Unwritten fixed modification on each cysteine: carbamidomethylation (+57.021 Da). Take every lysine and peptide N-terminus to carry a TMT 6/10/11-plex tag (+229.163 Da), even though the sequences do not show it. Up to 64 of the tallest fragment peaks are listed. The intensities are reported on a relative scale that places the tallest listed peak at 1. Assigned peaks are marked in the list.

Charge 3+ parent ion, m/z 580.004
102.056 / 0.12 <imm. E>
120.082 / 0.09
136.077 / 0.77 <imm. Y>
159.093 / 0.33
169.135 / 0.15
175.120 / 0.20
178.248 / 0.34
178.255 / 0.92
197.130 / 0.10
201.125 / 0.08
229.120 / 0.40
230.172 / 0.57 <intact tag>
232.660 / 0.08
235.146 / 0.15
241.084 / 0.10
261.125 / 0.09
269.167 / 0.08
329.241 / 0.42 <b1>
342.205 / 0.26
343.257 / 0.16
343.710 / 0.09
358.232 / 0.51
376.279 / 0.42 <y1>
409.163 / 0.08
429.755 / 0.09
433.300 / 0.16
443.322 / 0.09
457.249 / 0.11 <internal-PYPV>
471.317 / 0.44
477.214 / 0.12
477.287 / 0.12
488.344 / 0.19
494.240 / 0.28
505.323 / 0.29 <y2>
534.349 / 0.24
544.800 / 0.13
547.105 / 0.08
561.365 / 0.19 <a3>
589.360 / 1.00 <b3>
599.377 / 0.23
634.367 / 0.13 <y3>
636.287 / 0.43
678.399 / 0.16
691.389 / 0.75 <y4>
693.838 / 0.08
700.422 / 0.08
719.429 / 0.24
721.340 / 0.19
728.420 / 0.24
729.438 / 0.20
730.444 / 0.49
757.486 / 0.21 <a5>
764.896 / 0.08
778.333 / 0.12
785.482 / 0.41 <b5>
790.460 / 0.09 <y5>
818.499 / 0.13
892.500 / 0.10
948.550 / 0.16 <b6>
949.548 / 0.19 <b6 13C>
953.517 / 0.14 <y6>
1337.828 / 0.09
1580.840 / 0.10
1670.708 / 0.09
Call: VPYPVYVGEEK
Confidence: confident, 99%
Molecular formula: C77[13C]8H130N14[15N]2O22
Monoisotopic mass: 1736.9755 Da
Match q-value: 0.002
From protein: Chaperone protein HtpG (htpG, Q24VT7)
Protein positions: 204-214
Species: Desulfitobacterium hafniense
Termini: one end was not made by the enzyme
Residues whose order the peaks leave open: P2-Y3, P4-V5

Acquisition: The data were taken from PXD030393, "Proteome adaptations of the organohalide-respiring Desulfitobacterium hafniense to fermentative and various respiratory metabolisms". Sample source (organism): Desulfitobacterium hafniense DCB-2. The sample: strain: DCB-2; material: cells; extract: OFF-Gel peptide fraction; fraction: 03. Cleavage enzyme: trypsin. MS/MS on Orbitrap Fusion Lumos, fragmentation by HCD.